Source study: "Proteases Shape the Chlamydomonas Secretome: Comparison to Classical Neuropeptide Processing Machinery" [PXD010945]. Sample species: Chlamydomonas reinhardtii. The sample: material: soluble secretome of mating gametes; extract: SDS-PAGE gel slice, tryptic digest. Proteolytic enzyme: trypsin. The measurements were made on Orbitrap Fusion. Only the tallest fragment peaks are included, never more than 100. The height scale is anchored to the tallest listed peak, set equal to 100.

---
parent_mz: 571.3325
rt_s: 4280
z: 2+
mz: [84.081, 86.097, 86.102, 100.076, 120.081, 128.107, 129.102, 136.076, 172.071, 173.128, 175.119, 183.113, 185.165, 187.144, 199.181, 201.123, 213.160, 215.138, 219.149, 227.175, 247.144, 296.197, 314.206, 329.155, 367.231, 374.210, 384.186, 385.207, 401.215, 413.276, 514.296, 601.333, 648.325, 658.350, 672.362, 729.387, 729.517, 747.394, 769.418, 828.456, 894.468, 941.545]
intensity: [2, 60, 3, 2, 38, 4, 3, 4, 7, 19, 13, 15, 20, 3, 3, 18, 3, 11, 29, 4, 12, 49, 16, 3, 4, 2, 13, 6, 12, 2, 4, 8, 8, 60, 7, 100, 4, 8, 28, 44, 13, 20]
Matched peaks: imm. L/I 86.097; a2 173.128; y1 175.119; b2-H2O 183.113; int LV-CO 185.165; int TL-CO 187.144; b2 201.123; int LV 213.160; int TL 215.138; b3-H2O 296.197; b3 314.206; y3-NH3 384.186; y3 401.215; b4 413.276; y4 514.296; y5 601.333; y6 658.350; y7 729.387; y8 828.456; y9 941.545
Match: VTLVAGSIPER
Certainty: 99%
Modified residues: none
Formula: C50H88N14O16
Calculated mass: 1140.6503 Da
Explained intensity: 71%
Cleavages seen: 8 of 10
Organism: Chlamydomonas reinhardtii
Observed mass: 1140.650 Da
Stretches of unproven order: V1-T2, P9-E10